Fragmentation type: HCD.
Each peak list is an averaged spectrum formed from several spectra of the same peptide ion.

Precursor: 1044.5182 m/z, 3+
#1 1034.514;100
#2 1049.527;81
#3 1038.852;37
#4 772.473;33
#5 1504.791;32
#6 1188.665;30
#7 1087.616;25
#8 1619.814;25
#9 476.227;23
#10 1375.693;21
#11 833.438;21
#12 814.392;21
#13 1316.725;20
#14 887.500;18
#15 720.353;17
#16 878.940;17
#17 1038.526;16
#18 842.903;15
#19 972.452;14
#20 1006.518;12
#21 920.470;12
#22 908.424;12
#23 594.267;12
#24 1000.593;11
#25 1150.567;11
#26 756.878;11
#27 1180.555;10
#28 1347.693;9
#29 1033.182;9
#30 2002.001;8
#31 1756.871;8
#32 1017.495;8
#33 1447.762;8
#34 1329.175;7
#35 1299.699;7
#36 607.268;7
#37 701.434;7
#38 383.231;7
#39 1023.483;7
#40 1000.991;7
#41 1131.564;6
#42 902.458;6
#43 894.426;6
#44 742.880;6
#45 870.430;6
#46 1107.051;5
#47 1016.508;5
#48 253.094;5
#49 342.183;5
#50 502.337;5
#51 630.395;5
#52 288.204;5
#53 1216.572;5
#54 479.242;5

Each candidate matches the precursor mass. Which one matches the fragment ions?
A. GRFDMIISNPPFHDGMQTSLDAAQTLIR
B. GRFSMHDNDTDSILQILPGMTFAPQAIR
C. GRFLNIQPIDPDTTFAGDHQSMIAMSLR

GRFDMIISNPPFHDGMQTSLDAAQTLIR, option A. Matching b and y ions: 30 for A, 5 for B and 2 for C.

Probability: 99%
Ion assignments:
1034.51  b(9)
1049.53  y(19)^2+
1038.85  precursor-17^3+
772.47  y(7)
1504.79  y(14)
1188.67  y(11)
1087.62  y(10)
1619.81  y(15)
476.23  b(4)
1375.69  b(12)
833.44  b(7)
814.39  b(14)^2+
1316.73  y(12)
887.50  y(8)
720.35  b(6)
878.94  y(16)^2+
1038.53  precursor-18^3+
842.90  b(15)^2+
972.45  b(17)^2+
1006.52  a(9)
920.47  b(8)
908.42  b(16)^2+
594.27  internal-PPFHD
1000.59  y(9)
756.88  b(13)^2+
1180.56  b(21)^2+
1347.69  a(12)
1756.87  y(16)
1017.50  b(9)-17
1447.76  y(13)
1299.70  y(12)-17
607.27  b(5)
701.43  y(6)
1131.56  b(10)
902.46  b(8)-18
870.43  y(16)-17^2+
1016.51  b(9)-18
253.09  internal-HD
342.18  internal-PPF
502.34  y(4)
630.40  y(5)
288.20  y(2)
479.24  internal-PPFH